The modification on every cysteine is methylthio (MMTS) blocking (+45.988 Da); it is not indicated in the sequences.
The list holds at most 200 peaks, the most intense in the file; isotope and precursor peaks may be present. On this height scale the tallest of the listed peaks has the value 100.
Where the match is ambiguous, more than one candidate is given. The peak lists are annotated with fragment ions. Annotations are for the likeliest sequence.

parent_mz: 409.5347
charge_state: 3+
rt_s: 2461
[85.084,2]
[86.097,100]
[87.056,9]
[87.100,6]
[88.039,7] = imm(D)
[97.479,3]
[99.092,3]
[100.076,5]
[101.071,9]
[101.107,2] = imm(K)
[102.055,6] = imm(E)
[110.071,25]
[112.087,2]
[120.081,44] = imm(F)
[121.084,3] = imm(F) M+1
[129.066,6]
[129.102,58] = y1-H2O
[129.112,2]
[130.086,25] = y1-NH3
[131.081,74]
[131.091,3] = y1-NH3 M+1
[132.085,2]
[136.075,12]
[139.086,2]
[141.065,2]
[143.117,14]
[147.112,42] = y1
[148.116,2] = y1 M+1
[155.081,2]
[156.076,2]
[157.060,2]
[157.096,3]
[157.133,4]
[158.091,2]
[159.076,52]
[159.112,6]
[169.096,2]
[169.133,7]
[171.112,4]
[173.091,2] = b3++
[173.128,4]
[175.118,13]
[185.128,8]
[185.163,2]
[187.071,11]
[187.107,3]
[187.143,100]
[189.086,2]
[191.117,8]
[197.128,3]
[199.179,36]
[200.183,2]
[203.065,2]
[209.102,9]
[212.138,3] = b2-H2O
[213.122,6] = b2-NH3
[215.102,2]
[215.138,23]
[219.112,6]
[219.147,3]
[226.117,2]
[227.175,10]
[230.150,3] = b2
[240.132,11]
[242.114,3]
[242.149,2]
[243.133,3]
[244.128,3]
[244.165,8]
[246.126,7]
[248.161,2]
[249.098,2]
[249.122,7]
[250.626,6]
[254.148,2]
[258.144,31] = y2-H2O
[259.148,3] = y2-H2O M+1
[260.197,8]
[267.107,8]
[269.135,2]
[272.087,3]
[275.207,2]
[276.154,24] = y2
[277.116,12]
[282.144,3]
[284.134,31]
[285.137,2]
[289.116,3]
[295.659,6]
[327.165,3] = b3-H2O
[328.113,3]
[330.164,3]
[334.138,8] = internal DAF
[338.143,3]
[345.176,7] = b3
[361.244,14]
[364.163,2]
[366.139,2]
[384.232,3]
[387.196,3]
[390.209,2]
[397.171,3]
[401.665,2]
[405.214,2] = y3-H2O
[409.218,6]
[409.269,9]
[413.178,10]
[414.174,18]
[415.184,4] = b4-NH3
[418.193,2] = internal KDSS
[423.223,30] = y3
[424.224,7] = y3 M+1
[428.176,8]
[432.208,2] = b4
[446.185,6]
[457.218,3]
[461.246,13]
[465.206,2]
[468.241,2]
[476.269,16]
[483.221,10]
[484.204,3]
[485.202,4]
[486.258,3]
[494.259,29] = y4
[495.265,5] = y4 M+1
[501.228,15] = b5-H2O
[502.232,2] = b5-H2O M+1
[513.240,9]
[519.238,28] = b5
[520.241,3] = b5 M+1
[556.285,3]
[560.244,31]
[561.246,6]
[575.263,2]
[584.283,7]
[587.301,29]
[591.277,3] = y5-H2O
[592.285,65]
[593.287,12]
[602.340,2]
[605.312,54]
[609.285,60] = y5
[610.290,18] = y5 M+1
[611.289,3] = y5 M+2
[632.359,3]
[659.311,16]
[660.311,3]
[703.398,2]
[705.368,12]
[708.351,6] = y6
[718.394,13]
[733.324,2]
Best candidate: TKDSSVDAFEK
Match confidence: 99%
Close rivals: none
Modifications: none
Calculated monoisotopic mass: 1225.5826 Da
Error: -0.3 ppm
Backbone bonds with an ion: 9 of 10
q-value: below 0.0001
Organism: Saccharomyces cerevisiae
Residues whose order the peaks leave open: T1-K2
Likely interfering peptide: IIMATNR (2+), giving 175.118 y1 | 227.175 b2 | 390.209 y3 | 461.246 y4 | 592.285 y5 | 705.368 y6

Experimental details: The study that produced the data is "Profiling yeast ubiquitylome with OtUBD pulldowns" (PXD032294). Source organism: Saccharomyces cerevisiae. Experimental condition: material: whole cell lysate, affinity pulldown eluate; medium: YPD; time: mid-exponential phase. Cleavage enzyme: trypsin. Data were collected on Q Exactive.